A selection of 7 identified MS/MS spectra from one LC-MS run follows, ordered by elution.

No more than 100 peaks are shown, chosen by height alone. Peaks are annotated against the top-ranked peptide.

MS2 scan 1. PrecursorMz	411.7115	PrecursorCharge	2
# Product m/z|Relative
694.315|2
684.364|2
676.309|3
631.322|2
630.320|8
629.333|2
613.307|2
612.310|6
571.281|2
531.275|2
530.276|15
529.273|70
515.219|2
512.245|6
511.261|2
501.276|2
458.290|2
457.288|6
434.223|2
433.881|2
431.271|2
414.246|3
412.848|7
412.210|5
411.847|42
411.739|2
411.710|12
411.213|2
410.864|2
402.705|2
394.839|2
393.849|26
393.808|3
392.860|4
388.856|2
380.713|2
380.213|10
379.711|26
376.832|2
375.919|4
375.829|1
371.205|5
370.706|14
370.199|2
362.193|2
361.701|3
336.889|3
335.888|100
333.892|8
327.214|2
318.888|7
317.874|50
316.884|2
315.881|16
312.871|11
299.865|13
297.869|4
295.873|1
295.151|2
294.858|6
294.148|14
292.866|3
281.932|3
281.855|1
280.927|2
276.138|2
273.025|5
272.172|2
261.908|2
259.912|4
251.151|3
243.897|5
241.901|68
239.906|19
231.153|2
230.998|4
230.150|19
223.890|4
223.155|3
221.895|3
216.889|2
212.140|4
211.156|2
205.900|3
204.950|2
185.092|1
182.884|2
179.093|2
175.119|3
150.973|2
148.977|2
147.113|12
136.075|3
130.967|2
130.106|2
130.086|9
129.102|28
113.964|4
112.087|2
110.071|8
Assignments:
ion	m/z
imm(R-NH3)	112.087
y1-H2O	129.102
y1-NH3	130.086
y1-H2O 13C	130.106
y1	147.113
y2-CH4SO	230.150
y2-CH4SO 13C	231.153
y2-H2O	276.138
y2	294.148
y2 13C	295.151
b3	327.214
precursor-CH4SO^2+	379.711
precursor-CH4SO^2+ 13C	380.213
precursor-CH4SO^2+ 13C2	380.713
precursor-H2O^2+	402.705
precursor^2+	411.710
precursor^2+ 13C	412.210
b4	414.246
a5	501.276
b5-H2O	511.261
b5-NH3	512.245
b5	529.273
b5 13C	530.276
b5 13C2	531.275
b6-CH4SO	612.310
b6-CH4SO 13C	613.307
b6	676.309
Peptide call: RVASDM[Oxidation]K
Reliability: 0.98
PTMs: oxidation on M6
Matched intensity: 32%
Bond coverage: 4 of 6
Species: Dehalobacter restrictus
Measured neutral mass: 821.408 Da
Residues whose order the peaks leave open: R1-A3

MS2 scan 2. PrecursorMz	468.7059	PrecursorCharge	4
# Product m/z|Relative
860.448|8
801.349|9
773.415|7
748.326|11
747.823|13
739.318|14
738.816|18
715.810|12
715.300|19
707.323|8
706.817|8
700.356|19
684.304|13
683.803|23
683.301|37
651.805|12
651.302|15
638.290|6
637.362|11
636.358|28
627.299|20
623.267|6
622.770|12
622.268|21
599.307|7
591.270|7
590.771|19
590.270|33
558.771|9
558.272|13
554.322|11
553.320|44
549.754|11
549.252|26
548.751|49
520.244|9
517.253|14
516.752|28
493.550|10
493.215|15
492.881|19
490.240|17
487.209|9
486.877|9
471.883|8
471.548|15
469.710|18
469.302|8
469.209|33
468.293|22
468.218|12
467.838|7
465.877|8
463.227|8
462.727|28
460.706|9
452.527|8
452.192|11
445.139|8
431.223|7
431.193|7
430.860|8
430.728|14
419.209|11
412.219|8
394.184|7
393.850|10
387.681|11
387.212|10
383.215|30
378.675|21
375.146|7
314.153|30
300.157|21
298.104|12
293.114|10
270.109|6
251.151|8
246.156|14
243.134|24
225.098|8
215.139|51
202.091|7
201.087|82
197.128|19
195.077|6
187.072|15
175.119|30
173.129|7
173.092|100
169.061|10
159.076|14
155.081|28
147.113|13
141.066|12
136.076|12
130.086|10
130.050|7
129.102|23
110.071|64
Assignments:
ion	m/z
imm(H)	110.071
a2	173.092
y1	175.119
b2	201.087
b2 13C	202.091
y2	246.156
int(IEG)	300.157
y3	383.215
y7-CH4SO^2+	387.212
y7^2+	419.209
y8-CH4SO^2+	430.728
y8^2+	462.727
y8^2+ 13C	463.227
y10-CH4SO^2+	516.752
y10-CH4SO^2+ 13C	517.253
y9^2+	520.244
y10^2+	548.751
y10^2+ 13C	549.252
y10^2+ 13C2	549.754
y5	553.320
y5 13C	554.322
y11-CH4SO^2+	590.270
y11-CH4SO^2+ 13C	590.771
y11-CH4SO^2+ 13C2	591.270
y11^2+	622.268
y11^2+ 13C	622.770
y11^2+ 13C2	623.267
y6-CH4SO	636.358
y6-CH4SO 13C	637.362
y13-CH4SO^2+	683.301
y13-CH4SO^2+ 13C	683.803
y13-CH4SO^2+ 13C2	684.304
y6	700.356
y13^2+	715.300
y7-CH4SO	773.415
y8-CH4SO	860.448
Peptide call: AEIEGEM[Oxidation]GDSHM[Oxidation]GLHAR
Reliability: 0.99
PTMs: oxidation on M7 and oxidation on M12
Matched intensity: 51%
Bond coverage: 12 of 16
Species: Dehalobacter restrictus
Measured neutral mass: 1870.794 Da
Residues whose order the peaks leave open: A1-E2, I3-E4, G5-E6, G13-L14

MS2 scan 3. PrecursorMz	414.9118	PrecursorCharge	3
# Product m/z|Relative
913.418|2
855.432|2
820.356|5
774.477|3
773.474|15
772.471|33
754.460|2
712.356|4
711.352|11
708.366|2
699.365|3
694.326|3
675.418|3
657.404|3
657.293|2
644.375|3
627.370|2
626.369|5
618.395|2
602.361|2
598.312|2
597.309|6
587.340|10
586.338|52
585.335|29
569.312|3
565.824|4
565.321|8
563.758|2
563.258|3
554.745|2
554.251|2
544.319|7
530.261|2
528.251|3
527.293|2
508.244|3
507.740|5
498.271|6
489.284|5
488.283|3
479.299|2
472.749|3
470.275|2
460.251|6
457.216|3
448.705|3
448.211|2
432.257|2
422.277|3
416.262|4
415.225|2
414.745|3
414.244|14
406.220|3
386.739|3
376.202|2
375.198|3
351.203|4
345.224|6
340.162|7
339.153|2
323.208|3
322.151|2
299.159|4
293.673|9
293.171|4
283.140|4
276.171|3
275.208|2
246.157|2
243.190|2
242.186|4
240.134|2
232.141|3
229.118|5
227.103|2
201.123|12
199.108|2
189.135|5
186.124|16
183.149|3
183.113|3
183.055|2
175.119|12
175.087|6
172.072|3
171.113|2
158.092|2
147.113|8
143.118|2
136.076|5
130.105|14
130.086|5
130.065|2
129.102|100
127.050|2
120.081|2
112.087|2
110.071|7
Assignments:
ion	m/z
imm(F)	120.081
y1-H2O	129.102
y1-NH3	130.086
y1-H2O 13C	130.105
a2	143.118
y1	147.113
b2	171.113
y2	275.208
y7^2+	386.739
y3	422.277
y9^2+	479.299
y11^2+	565.321
y11^2+ 13C	565.824
y5	618.395
y6	675.418
y7	772.471
y7 13C	773.474
y7 13C2	774.477
Peptide call: IGDGKPGPVFKK
Reliability: 0.90
PTMs: none
Matched intensity: 35%
Bond coverage: 9 of 11
Species: Dehalobacter restrictus
Measured neutral mass: 1241.714 Da
Residues whose order the peaks leave open: G4-K5, P8-V9

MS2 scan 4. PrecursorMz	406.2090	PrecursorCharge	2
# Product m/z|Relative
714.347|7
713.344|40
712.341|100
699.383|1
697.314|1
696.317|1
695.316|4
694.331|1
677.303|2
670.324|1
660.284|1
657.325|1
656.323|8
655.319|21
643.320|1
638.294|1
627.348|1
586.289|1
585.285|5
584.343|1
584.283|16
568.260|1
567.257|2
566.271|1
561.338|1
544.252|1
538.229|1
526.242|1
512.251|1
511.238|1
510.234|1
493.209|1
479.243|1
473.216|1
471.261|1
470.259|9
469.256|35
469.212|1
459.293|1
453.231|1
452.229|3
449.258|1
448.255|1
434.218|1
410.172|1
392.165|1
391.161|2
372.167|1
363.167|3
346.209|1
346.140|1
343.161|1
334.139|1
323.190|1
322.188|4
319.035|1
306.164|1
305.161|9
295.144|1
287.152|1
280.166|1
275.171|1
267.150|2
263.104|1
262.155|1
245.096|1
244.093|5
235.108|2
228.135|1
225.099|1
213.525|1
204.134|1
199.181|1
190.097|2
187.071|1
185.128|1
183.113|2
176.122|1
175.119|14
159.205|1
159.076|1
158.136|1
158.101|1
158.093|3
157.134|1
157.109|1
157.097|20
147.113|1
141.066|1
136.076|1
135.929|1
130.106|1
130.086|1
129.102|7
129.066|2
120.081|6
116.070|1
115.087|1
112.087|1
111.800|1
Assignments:
ion	m/z
imm(R-NH3)	112.087
imm(F)	120.081
int(GA)	129.066
a2	129.102
a2 13C	130.106
b2	157.097
y1-H2O	157.109
y1-NH3	158.093
int(AD-CO)	159.076
y1	175.119
y1 13C	176.122
int(AD)	187.071
b3	228.135
int(DF-CO)	235.108
int(GAD)	244.093
int(GAD) 13C	245.096
int(DF)	263.104
int(FF-CO)	267.150
int(FF)	295.144
y2-NH3	305.161
y2-NH3 13C	306.164
y2	322.188
y2 13C	323.190
int(ADF)	334.139
b4	343.161
int(GADF)	391.161
int(GADF) 13C	392.165
int(DFF)	410.172
y3-NH3	452.229
y3-NH3 13C	453.231
y3	469.256
y3 13C	470.259
y3 13C2	471.261
y4-H2O	566.271
y4-NH3	567.257
y4-NH3 13C	568.260
y4	584.283
y4 13C	585.285
y4 13C2	586.289
y5-NH3	638.294
y5	655.319
y5 13C	656.323
y5 13C2	657.325
y6-H2O	694.331
y6-NH3	695.316
y6-NH3 13C	696.317
y6	712.341
y6 13C	713.344
y6 13C2	714.347
Peptide call: VGADFFR
Reliability: 0.99
PTMs: none
Matched intensity: 91%
Bond coverage: 6 of 6
Species: Dehalobacter restrictus
Measured neutral mass: 810.403 Da
Residues whose order the peaks leave open: none

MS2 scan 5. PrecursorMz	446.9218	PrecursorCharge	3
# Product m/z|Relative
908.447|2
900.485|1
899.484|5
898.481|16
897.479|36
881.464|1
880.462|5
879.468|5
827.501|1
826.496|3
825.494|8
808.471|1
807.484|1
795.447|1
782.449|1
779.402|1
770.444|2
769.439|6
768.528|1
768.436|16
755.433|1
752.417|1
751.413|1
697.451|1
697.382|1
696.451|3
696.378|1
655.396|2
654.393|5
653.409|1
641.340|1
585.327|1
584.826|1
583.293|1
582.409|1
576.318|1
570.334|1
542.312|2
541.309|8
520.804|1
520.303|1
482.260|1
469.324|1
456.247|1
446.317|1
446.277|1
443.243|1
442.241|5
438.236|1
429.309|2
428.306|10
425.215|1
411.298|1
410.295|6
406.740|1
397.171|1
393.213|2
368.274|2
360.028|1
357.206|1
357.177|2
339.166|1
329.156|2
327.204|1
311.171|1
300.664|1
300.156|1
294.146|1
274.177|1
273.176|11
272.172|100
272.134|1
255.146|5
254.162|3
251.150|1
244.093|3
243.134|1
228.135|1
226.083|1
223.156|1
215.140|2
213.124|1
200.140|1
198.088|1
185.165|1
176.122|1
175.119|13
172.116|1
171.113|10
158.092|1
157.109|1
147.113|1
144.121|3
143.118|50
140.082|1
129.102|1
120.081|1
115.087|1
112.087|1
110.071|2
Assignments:
ion	m/z
imm(R-NH3)	112.087
a2	143.118
a2 13C	144.121
y1-H2O	157.109
y1-NH3	158.092
b2	171.113
b2 13C	172.116
y1	175.119
y1 13C	176.122
int(NL-CO)	200.140
int(LE-CO)	215.140
int(EN-H2O)	226.083
int(NL)	228.135
int(LE)	243.134
int(EN)	244.093
y2-H2O	254.162
y2-NH3	255.146
int(RD)	272.134
y2	272.172
y2 13C	273.176
y2 13C2	274.177
b3	300.156
y5^2+	300.664
int(NLV)	327.204
int(GRD)	329.156
int(LEN-H2O)	339.166
int(LEN)	357.177
y6^2+	357.206
b4-NH3	397.171
y7^2+	406.740
int(IGRD)	442.241
int(IGRD) 13C	443.243
int(ENLV)	456.247
y9^2+	520.303
y9^2+ 13C	520.804
y10-NH3^2+	576.318
y5-NH3	583.293
y10^2+	584.826
y10^2+ 13C	585.327
y6-NH3	696.378
y6-NH3 13C	697.382
y7-NH3	795.447
Peptide call: GLENLVIGRDPR
Reliability: 0.90
PTMs: none
Matched intensity: 57%
Bond coverage: 7 of 11
Species: Dehalobacter restrictus
Measured neutral mass: 1337.744 Da
Residues whose order the peaks leave open: G1-L2, N4-L5, G8-D10

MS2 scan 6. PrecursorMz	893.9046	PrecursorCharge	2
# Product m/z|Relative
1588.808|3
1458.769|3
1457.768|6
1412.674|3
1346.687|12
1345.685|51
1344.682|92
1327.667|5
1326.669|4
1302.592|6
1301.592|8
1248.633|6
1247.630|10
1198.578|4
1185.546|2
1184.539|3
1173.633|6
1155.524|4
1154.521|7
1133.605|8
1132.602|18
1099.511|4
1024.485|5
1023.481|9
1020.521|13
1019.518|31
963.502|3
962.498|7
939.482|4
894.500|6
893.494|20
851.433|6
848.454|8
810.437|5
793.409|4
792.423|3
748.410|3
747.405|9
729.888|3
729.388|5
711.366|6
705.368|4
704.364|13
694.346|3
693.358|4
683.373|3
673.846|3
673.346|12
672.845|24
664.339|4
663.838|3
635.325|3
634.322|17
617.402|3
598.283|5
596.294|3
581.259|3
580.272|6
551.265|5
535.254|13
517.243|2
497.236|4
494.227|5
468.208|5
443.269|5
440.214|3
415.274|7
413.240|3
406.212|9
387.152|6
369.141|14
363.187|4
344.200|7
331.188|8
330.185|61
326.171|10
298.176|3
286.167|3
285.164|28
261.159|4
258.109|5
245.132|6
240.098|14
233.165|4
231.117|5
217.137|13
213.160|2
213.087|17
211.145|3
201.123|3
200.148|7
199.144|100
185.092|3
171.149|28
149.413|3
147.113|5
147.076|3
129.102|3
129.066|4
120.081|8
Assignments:
ion	m/z
imm(F)	120.081
y1-H2O	129.102
y1	147.113
b2-H2O	240.098
b2	258.109
y3	363.187
b3-H2O	369.141
b3	387.152
b4-H2O	468.208
y4	494.227
y6	704.364
y6 13C	705.368
y7	851.433
y9	1023.481
y9 13C	1024.485
y10	1154.521
y10 13C	1155.524
y11	1301.592
y11 13C	1302.592
Peptide call: EQEVFMGDFPLMTDK
Reliability: 0.90
PTMs: none
Matched intensity: 13%
Bond coverage: 10 of 14
Species: Dehalobacter restrictus
Measured neutral mass: 1785.795 Da
Residues whose order the peaks leave open: E1-Q2, G7-D8, P10-L11, T13-D14
Probable second peptide in the scan: VVMLPDIGNTIVEC[Carbamidomethyl]VK (2+, m/z 893.98): b2 199.144, b3 330.185, y3 406.212, b4 443.269, y4 535.254, y5 634.322, y6 747.405, y7 848.454, y8 962.498, y9 1019.518, y10 1132.602, y11 1247.630, y12 1344.682, y13 1457.768, y14 1588.808

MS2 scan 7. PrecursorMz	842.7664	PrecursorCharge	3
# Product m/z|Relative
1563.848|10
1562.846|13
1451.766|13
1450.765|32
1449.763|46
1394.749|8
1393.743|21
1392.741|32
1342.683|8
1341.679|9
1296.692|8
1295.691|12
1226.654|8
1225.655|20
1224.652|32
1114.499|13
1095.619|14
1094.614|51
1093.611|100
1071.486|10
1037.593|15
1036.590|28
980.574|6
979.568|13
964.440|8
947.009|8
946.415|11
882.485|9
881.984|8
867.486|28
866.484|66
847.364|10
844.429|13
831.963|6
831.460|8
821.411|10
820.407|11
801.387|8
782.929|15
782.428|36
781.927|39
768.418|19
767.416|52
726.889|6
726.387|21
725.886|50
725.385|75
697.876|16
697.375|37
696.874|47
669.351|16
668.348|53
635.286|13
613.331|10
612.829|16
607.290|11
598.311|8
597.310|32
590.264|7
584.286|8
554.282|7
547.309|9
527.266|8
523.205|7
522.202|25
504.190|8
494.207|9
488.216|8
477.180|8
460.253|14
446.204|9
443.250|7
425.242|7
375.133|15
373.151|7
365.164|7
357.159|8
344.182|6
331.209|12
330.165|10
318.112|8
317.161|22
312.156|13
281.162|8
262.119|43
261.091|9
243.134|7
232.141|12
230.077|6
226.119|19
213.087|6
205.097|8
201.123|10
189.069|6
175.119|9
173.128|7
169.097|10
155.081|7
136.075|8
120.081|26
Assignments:
ion	m/z
imm(F)	120.081
int(GP)	155.081
int(PA)	169.097
int(TV-CO)	173.128
y1	175.119
int(GM)	189.069
int(TV)	201.123
b2	205.097
int(GPA)	226.119
y2	232.141
int(EI)	243.134
int(ME)	261.091
b3	262.119
int(ETV-H2O)	312.156
int(GME)	318.112
int(ETV)	330.165
y3	331.209
int(IET)	344.182
int(GPAM)	357.159
int(GGME)	375.133
int(IETV)	443.250
y4	460.253
a5	494.207
b5-H2O	504.190
b5	522.202
b5 13C	523.205
int(PAMGGI)	527.266
y11^2+	547.309
y5	597.310
y5 13C	598.311
a6	607.290
y12^2+	612.829
y12^2+ 13C	613.331
b6	635.286
y6	668.348
y6 13C	669.351
y14^2+	696.874
y14^2+ 13C	697.375
y14^2+ 13C2	697.876
y15^2+	725.385
y15^2+ 13C	725.886
y15^2+ 13C2	726.387
y15^2+ 13C3	726.889
y7	767.416
y7 13C	768.418
y16^2+	781.927
y16^2+ 13C	782.428
y16^2+ 13C2	782.929
y17^2+	831.460
y17^2+ 13C	831.963
b8-H2O	847.364
y8	866.484
y8 13C	867.486
y18^2+	881.984
y18^2+ 13C	882.485
b9	964.440
y9	979.568
y9 13C	980.574
y10	1036.590
y10 13C	1037.593
y11	1093.611
y11 13C	1094.614
y11 13C2	1095.619
y12	1224.652
y12 13C	1225.655
y12 13C2	1226.654
y13	1295.691
y13 13C	1296.692
y14	1392.741
y14 13C	1393.743
y14 13C2	1394.749
y15	1449.763
y15 13C	1450.765
y15 13C2	1451.766
y16	1562.846
y16 13C	1563.848
Peptide call: FGGMEIETVIGPAMGGIVVAHEVGR
Reliability: 0.99
PTMs: none
Matched intensity: 87%
Bond coverage: 22 of 24
Species: Dehalobacter restrictus
Measured neutral mass: 2525.277 Da
Residues whose order the peaks leave open: F1-G2, M4-E5

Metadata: The sample was obtained from Dehalobacter restrictus. The proteins underwent trypsin digestion. Fragmentation by HCD; spectra measured on Orbitrap Exploris 480.